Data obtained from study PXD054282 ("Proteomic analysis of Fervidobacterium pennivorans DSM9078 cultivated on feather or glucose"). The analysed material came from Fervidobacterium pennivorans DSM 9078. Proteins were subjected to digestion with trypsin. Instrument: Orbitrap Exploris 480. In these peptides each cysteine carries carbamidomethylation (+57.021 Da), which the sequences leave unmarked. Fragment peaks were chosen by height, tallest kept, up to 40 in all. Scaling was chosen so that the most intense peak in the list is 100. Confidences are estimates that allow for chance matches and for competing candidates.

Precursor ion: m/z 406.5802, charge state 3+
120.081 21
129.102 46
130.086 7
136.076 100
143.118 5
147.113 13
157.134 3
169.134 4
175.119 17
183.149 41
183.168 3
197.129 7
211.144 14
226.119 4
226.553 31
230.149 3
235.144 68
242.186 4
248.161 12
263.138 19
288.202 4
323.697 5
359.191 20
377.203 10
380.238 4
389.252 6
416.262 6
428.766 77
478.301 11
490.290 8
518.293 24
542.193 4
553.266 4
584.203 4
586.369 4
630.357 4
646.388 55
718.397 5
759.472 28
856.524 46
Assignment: VYVPIKETIR, 99%
Theoretical neutral mass: 1216.7180 Da
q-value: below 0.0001
Neutral mass: 1216.719 Da
Peptide ends: one end was not made by the enzyme
Residues whose order the peaks leave open: V1-Y2
Peak annotations: 136.076 = imm. Y, 428.766 = y7++, 235.144 = a2, 646.388 = y5, 856.524 = y7, 183.149 = int PI-CO, 759.472 = y6, 518.293 = y4, 359.191 = int KET, 263.138 = b2, 175.119 = y1, 211.144 = int PI, 478.301 = y8++, 197.129 = int VP, 389.252 = y3, 323.697 = y5++, 242.186 = int IK, 380.238 = y6++, 288.202 = y2, 169.134 = int VP-CO